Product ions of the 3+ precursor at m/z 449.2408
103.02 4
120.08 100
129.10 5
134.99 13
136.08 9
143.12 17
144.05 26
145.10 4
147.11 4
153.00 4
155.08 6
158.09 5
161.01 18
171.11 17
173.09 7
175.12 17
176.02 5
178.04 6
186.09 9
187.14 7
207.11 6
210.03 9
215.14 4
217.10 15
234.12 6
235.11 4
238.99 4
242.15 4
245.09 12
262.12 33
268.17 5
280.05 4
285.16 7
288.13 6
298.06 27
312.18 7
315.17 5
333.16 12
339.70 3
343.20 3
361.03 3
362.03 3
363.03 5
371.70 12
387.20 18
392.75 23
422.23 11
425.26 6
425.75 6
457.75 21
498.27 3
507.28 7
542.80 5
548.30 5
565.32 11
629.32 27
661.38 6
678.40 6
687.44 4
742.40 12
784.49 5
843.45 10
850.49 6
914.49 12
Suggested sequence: FNAVATLGM(+15.99)IHR (0.99)
Elemental formula: C59H96N18O16S | Calculated mass: 1344.6972 Da | Intensity explained: 65% | Backbone bonds with an ion: 9 of 11 | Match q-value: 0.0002 | Protein match: Rpn-2 (WBGene00106958, A0A454XI76) | Location: 439-450 | Taxon: Pristionchus pacificus | Precursor neutral mass: 1344.701 Da
Labelled peaks: 120.08 -> Imm-F | 143.12 -> internal-AV-CO | 145.10 -> internal-AT-CO | 155.08 -> internal-AT-H2O | 158.09 -> y1-NH3 | 171.11 -> internal-AV | 173.09 -> internal-AT | 175.12 -> y1 | 186.09 -> internal-NA | 187.14 -> internal-TL-CO | 215.14 -> internal-TL | 234.12 -> a2 | 242.15 -> internal-AVA | 245.09 -> b2-NH3 | 262.12 -> b2 | 285.16 -> internal-NAV | 312.18 -> y2 | 315.17 -> y5++ | 333.16 -> b3 | 339.70 -> y6-CH4SO++ | 343.20 -> internal-AVAT | 371.70 -> y6++ | 422.23 -> y7++ | 425.26 -> y3 | 425.75 -> y8-CH4SO++ | 457.75 -> y8++ | 498.27 -> y9-H2O++ | 507.28 -> y9++ | 542.80 -> y10++ | 565.32 -> y5-CH4SO | 629.32 -> y5 | 678.40 -> y6-CH4SO | 742.40 -> y6 | 843.45 -> y7 | 850.49 -> y8-CH4SO | 914.49 -> y8

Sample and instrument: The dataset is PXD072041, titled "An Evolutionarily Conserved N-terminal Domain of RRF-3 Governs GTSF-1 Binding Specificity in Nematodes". The study's record names Caenorhabditis briggsae and Pristionchus pacificus. Recorded for this sample: material: whole animals (gravid adults); genotype: wild type; treatment: IgG control (rabbit IgG); time: adult; extract: immunoprecipitation. Digestion of the proteins employed trypsin. MS instrument: Q Exactive Plus | fragmentation: HCD.